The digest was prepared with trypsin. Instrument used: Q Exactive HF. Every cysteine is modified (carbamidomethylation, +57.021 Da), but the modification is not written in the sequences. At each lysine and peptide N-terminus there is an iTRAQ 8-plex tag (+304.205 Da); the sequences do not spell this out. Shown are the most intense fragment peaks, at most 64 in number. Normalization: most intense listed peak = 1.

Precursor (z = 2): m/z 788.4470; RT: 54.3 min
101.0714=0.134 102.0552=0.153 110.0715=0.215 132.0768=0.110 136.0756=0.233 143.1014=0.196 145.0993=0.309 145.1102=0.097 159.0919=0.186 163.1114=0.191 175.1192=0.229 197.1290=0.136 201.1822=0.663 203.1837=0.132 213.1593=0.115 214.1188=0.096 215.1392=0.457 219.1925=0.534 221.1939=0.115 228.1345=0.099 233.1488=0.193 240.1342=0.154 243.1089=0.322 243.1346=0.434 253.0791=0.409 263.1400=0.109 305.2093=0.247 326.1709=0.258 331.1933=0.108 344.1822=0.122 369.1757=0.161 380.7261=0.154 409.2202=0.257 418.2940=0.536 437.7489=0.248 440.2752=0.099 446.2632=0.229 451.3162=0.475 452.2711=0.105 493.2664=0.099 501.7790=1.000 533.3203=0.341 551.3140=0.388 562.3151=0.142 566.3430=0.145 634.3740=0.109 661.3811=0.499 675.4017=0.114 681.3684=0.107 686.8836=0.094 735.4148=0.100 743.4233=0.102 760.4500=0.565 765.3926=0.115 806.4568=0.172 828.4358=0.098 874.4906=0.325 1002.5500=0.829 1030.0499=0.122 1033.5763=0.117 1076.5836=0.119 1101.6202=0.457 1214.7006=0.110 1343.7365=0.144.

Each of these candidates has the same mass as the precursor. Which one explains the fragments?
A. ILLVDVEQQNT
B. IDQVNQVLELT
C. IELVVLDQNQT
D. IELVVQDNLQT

Which one? B, IDQVNQVLELT.

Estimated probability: 99%
Ion assignments: y2 at 233.1488, b1 at 418.2940, b2 at 533.3203, b3 at 661.3811, b4 at 760.4500, b5 at 874.4906, b6 at 1002.5500, b7 at 1101.6202, b8 at 1214.7006, b9 at 1343.7365, y1-H2O at 102.0552, y2-H2O at 215.1392, y3-H2O at 344.1822, b4-NH3 at 743.4233, immonium Q at 101.0714, tag ion at 305.2093